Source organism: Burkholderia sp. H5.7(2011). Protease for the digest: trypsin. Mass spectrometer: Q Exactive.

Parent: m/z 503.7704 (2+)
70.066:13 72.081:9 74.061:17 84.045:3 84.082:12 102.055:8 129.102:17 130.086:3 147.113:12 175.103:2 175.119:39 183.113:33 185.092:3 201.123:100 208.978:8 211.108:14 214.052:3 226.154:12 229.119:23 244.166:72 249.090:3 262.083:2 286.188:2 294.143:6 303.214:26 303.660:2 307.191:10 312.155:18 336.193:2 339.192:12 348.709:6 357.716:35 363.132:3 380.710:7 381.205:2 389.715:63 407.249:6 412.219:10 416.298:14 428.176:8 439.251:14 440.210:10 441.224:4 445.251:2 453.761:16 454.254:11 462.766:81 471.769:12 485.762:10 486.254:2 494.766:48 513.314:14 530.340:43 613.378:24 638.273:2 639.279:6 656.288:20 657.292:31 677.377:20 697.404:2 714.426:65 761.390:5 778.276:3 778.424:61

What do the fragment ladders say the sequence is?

The precursor is at m/z 503.7704, its charge is 2+, and its neutral mass is 1005.526 Da.

y series, C-terminal residue first, counted from water plus a proton (19.018):
y1 175.119: +156.101 = R
y2 303.214: +128.095 = K
y3 416.298: +113.084 = L/I
y4 530.340: +114.042 = N
y5 677.377: +147.037 = M(+15.99)
y6 778.424: +101.047 = T
How far from the last y ion to MH+? 228.11 = a mass that would fit D + L/I, or E + V, or M + P

Together the steps give (228.11 Da)TM[Oxidation]NLKR, with each open stretch written as its mass. L stands for leucine or isoleucine, which have the same mass.

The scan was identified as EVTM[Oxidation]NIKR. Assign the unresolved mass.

EV accounts for the 228.11 gap (calc. 228.111).
The whole peptide comes to 1005.528 Da, against 1005.526 measured.

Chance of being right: 99%
Fragment ions: 72.081 [Imm-V], 74.061 [Imm-T], 84.045 [Imm-E-H2O], 84.082 [Imm-K-NH3], 102.055 [a1], 175.119 [y1], 201.123 [a2], 211.108 [b2-H2O], 229.119 [b2], 249.090 [internal TM[Oxidation]], 262.083 [internal M[Oxidation]N], 286.188 [y2-NH3], 303.214 [y2], 307.191 [y5-CH4SO++], 312.155 [b3-H2O], 339.192 [y5++], 357.716 [y6-CH4SO++], 363.132 [internal TM[Oxidation]N], 380.710 [y6-H2O++], 381.205 [y6-NH3++], 389.715 [y6++], 407.249 [y7-CH4SO++], 416.298 [y3], 439.251 [y7++], 471.769 [precursor-CH4SO++], 494.766 [precursor-H2O++], 513.314 [y4-NH3], 530.340 [y4], 613.378 [y5-CH4SO], 677.377 [y5], 714.426 [y6-CH4SO], 778.424 [y6]